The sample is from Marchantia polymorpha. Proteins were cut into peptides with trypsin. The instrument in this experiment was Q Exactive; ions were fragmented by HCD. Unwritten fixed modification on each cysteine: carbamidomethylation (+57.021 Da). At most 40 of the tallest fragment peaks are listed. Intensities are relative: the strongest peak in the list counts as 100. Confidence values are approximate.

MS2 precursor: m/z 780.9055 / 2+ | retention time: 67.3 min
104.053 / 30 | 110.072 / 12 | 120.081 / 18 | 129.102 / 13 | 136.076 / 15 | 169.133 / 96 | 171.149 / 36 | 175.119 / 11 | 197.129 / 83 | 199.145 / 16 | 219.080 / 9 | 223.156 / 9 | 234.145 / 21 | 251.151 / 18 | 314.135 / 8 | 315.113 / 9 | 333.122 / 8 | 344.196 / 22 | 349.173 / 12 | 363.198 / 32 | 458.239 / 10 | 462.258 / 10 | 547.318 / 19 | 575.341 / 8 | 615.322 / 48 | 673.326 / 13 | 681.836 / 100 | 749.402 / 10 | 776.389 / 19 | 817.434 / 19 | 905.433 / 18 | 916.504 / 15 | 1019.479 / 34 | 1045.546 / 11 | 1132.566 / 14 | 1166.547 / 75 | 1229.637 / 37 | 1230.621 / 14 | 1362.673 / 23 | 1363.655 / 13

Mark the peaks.
175.12: y1 +R | 363.20: y3 +ST | 547.32: y5 +AI | 776.39: y7 +ND | 905.43: y8 +E | 1019.48: y9 +N | 1166.55: y10 +F | 1362.67: y12 +PV | 681.84: y12^2 | 199.15: b2 +VV | 673.33: y12-17^2 | 171.15: a2 | 169.13: internal-VP-28 | 197.13: internal-VP | 344.20: internal-PVF | 458.24: internal-PVFN | 120.08: Imm-F

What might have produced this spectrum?
* VVPVFNENDAISTR | 0.99
Likely co-fragmented peptide: MSNPSEVNQLLDSK/2 at m/z 781.38, with 219.08: b2 | 234.15: y2 | 333.12: b3 | 349.17: y3 | 462.26: y4 | 575.34: y5 | 1229.64: y11